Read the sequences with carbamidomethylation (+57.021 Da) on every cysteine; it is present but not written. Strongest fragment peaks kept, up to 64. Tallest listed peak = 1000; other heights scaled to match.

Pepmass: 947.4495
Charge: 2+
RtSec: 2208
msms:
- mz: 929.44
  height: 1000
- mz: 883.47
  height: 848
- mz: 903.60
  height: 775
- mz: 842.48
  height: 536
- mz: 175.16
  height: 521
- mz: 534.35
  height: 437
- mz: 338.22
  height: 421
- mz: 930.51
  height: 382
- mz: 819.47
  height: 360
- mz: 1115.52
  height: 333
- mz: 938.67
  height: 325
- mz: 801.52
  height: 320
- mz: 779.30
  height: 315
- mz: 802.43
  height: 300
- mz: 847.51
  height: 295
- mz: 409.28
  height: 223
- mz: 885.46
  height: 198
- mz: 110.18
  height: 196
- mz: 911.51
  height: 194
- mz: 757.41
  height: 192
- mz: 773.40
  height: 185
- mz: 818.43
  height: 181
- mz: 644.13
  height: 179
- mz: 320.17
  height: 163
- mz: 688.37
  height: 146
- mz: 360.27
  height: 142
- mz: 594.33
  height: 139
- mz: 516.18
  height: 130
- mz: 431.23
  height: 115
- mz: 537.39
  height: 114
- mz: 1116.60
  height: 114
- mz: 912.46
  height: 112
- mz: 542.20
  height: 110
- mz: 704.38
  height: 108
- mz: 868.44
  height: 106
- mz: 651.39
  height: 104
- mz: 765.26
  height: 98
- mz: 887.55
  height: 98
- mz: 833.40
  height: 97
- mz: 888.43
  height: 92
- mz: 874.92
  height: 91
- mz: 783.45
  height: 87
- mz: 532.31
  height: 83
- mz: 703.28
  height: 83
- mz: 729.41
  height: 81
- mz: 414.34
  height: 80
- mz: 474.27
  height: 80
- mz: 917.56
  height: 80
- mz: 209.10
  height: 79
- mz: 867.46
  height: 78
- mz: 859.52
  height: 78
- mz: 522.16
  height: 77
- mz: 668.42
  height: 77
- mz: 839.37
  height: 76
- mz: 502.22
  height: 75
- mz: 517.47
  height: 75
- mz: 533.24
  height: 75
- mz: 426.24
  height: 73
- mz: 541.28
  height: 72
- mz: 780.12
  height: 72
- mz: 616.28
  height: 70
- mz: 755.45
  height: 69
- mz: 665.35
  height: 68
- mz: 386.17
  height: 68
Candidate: SLHAQNQPTDHAYAGQR
Est. probability: 99%
Calculated mass: 1892.8878 Da
Mass error: -1.8 ppm
Intensity explained: 33%
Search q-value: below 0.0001
Measured neutral mass: 1892.884 Da
Identified fragments:
  110.18 imm. H
  175.16 y1
  320.17 b3-18
  338.22 b3
  360.27 y3
  409.28 b4
  414.34 y4-17
  431.23 y4
  537.39 b5
  594.33 y5
  651.39 b6
  665.35 y6
  779.30 b7 or y14^2+
  802.43 y7
  847.51 y15^2+
  859.52 b8-17
  917.56 y8
  938.67 precursor-18^2+
  1115.52 y10
  1116.60 y10 iso1

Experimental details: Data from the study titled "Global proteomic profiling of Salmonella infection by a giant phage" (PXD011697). Recorded for this sample: organism: Salmonella enterica serovar Typhimurium; material: cells; medium: M9CA medium with glucose. The digesting enzyme was trypsin. Measured on Orbitrap Fusion Lumos. Expect fragment mass errors of up to 0.5 m/z.